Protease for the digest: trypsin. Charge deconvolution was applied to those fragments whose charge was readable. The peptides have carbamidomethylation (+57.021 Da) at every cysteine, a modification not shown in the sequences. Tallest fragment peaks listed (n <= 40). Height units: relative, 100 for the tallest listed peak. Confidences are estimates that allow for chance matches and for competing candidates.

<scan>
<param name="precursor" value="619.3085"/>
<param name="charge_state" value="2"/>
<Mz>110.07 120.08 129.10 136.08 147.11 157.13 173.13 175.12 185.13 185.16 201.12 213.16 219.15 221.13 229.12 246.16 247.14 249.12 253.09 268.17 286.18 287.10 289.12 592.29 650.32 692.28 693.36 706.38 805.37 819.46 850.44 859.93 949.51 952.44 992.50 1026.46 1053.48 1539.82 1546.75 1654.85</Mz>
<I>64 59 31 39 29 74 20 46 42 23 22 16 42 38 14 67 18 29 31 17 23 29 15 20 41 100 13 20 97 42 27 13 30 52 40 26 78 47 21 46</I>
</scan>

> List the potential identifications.
AITFLSEDDAR
ID confidence: 0.99
Alternative assignments: none in contention

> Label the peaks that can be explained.
120.08  imm. F
157.13  a2
173.13  int LS-CO
175.12  y1
185.13  b2
201.12  int LS
221.13  int TF-CO
246.16  y2
249.12  int TF
268.17  b3-H2O
286.18  b3
692.28  y6
805.37  y7
952.44  y8
1053.48  y9

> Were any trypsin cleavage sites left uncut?
None.

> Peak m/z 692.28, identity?
m/z 692.28: y6, the last 6 residues (SEDDAR), charge 1+.

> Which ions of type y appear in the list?
y1, y2, y6, y7, y8 and y9.

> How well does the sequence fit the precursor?
The error is +3.1 ppm relative to the theoretical m/z of 619.3066.